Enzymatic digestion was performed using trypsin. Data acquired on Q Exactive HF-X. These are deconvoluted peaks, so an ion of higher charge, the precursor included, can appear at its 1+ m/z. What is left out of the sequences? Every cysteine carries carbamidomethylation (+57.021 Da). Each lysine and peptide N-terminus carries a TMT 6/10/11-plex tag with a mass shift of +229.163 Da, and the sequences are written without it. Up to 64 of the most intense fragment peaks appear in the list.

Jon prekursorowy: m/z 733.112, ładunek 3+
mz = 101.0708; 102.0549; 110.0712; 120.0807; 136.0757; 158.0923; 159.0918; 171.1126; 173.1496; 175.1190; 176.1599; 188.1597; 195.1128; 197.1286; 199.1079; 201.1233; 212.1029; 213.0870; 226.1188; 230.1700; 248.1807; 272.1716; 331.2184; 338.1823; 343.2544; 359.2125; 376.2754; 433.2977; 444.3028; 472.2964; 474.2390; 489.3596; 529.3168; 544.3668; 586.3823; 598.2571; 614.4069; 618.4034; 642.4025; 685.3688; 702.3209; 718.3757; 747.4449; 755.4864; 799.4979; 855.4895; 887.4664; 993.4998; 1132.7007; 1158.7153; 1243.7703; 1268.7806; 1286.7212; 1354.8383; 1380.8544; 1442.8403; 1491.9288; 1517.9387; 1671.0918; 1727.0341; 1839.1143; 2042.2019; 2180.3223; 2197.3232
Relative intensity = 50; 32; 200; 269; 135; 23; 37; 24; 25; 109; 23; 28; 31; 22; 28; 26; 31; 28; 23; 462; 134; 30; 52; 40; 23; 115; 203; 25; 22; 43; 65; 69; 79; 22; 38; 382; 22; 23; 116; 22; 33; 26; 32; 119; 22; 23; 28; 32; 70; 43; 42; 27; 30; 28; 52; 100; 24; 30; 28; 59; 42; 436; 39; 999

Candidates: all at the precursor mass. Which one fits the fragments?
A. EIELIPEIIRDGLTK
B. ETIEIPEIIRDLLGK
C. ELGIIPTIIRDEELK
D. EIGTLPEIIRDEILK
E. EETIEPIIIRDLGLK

C, namely ELGIIPTIIRDEELK.

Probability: 99%
Ions assigned: imm. E = 102.0549, whole tag = 230.1700, a1 = 331.2184, b1 = 359.2125, y1 = 376.2754, a2 = 444.3028, b2 = 472.2964, y2 = 489.3596, b3 = 529.3168, a4 = 614.4069, y3 = 618.4034, b4 = 642.4025, y4 = 747.4449, b5 = 755.4864, y10 = 1442.8403, y14 = 1839.1143, prec = 2197.3232